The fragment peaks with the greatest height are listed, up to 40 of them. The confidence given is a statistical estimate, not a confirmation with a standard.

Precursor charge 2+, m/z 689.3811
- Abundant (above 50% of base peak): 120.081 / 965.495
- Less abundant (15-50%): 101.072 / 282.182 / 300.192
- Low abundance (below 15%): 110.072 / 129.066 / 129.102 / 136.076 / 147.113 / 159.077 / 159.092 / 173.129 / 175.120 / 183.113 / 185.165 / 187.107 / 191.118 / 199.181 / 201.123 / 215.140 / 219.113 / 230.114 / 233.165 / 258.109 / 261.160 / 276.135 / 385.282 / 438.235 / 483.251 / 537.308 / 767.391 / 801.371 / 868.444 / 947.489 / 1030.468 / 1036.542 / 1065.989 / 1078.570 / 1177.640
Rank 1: ISVIPTTEVGSFK (confidence 0.90)
Mods: none | Formula: C63H104N14O20 | Monoisotopic mass: 1376.7551 Da | Precursor mass error: -5.4 ppm | Explained intensity: 69% | Backbone bonds with an ion: 8 of 12 | Protein: Mitochondrial ribosomal protein L27 (MRPL27, A0A8V1AEE6) | Location: 179-191 | Organism: Gallus gallus | Precursor neutral mass: 1376.748 Da | Residues whose order the peaks leave open: I1-S2, T7-E8, G10-F12
Fragment assignments:
y1 147.11
y4 438.24
y5 537.31
y7 767.39
y8 868.44
y9 965.50
y9++ 483.25
y10 1078.57
y11 1177.64
b2 201.12
b3 300.19
y1-H2O 129.10
y9-H2O 947.49
b2-H2O 183.11
b3-H2O 282.18
a2 173.13
SV internal 187.11
F immonium 120.08

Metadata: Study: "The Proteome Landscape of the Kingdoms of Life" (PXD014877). The sample: organism: Gallus gallus; fraction: high-pH fraction 7. Peptides were generated by digestion with trypsin. Precursors were fragmented using HCD; instrument: Q Exactive.